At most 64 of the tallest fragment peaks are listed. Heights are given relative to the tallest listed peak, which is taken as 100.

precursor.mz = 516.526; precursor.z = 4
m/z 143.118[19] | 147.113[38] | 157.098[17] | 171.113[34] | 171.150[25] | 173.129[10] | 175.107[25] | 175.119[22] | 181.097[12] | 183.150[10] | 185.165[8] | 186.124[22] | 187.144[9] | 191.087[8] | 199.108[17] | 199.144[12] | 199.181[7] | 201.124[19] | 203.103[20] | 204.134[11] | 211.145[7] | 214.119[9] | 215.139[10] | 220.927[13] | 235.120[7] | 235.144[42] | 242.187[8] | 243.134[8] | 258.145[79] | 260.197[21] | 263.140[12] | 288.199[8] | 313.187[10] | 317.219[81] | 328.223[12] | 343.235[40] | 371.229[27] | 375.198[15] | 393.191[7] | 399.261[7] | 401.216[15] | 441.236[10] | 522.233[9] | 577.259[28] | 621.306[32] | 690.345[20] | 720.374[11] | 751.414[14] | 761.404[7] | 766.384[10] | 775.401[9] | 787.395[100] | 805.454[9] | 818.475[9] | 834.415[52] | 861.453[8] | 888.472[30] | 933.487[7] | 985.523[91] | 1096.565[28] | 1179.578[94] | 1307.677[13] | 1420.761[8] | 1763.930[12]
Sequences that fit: {"TTPTIELKPSAHPLSDAER": "99%"}
Modifications: none
Chemical formula: C89H147N25O31
Calculated mass: 2062.0695 Da
Bonds covered: 11 of 18
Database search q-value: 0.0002
Protein: Branched-chain-amino-acid aminotransferase (ilvE, A0ABY3YZ66)
Order taken from the database: T4-I5, P9-H12, S15-D16, A17-E18
Annotated peaks:
- 787.395: y7
- 1179.578: y11
- 577.259: y5
- 371.229: internal-ELK
- 175.107: a2
- 175.119: y1
- 690.345: y6
- 203.103: b2
- 375.198: y3
- 1307.677: y12
- 1763.930: y16
- 441.236: internal-PTIE
- 313.187: internal-KPS
- 775.401: y14++
- 1420.761: y13
- 393.191: internal-PSAH

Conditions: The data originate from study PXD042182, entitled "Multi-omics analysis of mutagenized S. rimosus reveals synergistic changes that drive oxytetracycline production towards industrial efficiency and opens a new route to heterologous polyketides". Organism: Streptomyces rimosus subsp. rimosus. Experimental condition: material: cells. Protease for the digest: trypsin. Analysis was carried out on Q Exactive HF. Processing: isotope clusters collapsed and converted to charge 1; other peaks left as measured.